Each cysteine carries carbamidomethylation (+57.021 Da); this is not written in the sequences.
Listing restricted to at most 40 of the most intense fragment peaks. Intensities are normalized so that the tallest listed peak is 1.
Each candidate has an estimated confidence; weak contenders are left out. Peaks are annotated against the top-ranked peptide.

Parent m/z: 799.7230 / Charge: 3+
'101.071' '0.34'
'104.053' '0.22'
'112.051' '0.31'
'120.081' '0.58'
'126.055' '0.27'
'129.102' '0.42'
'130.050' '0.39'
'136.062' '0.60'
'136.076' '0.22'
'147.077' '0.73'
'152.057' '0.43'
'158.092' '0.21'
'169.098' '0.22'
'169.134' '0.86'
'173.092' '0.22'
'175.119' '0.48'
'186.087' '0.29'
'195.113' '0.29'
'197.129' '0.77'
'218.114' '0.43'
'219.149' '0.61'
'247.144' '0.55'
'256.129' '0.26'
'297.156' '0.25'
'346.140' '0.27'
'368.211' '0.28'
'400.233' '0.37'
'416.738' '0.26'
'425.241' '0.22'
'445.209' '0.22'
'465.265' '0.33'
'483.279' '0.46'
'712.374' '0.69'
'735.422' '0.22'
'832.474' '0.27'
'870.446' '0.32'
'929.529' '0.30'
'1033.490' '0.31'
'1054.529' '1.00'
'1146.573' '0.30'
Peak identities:
immonium Q	101.071
y1-NH3	158.092
b3-H2O 2+	169.098
y1	175.119
y7 2+	368.211
y8 2+	416.738
y9 2+	465.265
y7	735.422
y8	832.474
y9	929.529
Possible identities:
1) KEPGS[+79.9663]PDVQQQPPPPPPPPTAR: tentative, 60%

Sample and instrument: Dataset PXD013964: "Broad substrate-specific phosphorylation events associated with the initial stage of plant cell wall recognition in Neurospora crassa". Species sampled: Neurospora crassa. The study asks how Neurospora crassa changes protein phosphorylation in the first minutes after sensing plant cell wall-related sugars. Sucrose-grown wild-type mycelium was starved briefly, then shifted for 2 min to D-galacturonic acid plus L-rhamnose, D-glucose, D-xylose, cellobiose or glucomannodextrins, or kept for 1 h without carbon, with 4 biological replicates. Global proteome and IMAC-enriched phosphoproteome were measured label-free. Experimental condition: strain: FGSC 2489; genotype: wild type; medium: Vogel's salts, pre-grown on 2% sucrose; treatment: glucomannodextrins; dose: 2 mM; time: 2 minute; extract: IMAC phosphopeptide enrichment. Enzymatic digestion was performed using trypsin. The mass spectrometer used for acquisition was Q Exactive.